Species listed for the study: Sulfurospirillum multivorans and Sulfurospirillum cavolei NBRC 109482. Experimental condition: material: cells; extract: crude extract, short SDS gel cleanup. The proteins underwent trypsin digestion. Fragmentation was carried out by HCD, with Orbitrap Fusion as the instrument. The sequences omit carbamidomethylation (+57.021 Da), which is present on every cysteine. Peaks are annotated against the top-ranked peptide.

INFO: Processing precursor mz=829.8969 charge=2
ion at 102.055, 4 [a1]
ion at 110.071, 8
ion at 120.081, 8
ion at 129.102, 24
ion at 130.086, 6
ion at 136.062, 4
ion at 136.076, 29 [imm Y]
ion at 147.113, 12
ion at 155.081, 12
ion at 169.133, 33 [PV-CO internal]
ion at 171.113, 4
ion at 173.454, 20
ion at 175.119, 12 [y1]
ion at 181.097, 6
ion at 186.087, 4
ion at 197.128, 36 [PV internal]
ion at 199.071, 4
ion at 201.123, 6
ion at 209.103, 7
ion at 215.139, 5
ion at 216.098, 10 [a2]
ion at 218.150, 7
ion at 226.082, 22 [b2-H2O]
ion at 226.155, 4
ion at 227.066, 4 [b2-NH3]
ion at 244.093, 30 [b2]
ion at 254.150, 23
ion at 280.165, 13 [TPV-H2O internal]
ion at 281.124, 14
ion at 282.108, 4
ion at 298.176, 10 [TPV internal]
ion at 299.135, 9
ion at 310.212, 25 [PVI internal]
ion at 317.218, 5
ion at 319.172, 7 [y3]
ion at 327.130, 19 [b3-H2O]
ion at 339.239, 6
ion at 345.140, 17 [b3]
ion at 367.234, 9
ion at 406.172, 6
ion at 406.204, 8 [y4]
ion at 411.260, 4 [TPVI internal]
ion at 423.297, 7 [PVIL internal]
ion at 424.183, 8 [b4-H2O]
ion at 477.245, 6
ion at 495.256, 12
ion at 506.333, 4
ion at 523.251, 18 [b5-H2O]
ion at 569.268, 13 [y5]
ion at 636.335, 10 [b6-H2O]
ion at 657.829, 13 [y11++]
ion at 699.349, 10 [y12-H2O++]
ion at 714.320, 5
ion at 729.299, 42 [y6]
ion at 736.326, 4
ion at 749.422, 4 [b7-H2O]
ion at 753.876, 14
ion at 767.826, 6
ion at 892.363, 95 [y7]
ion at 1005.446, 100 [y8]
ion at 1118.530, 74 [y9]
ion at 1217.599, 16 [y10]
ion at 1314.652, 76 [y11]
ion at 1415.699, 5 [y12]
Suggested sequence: ENTPVILYCYSGSR
Certainty: secure
Alternative assignments: -
Modifications: only the fixed ones
Monoisotopic mass: 1657.7770 Da
Cleavages seen: 11 of 13
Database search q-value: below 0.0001
Protein match: Ferredoxin thioredoxin reductase-like protein (SMUL_0948, A0AA86AK55)
Protein positions: 200-213
Taxon: Sulfurospirillum multivorans
Measured neutral mass: 1657.779 Da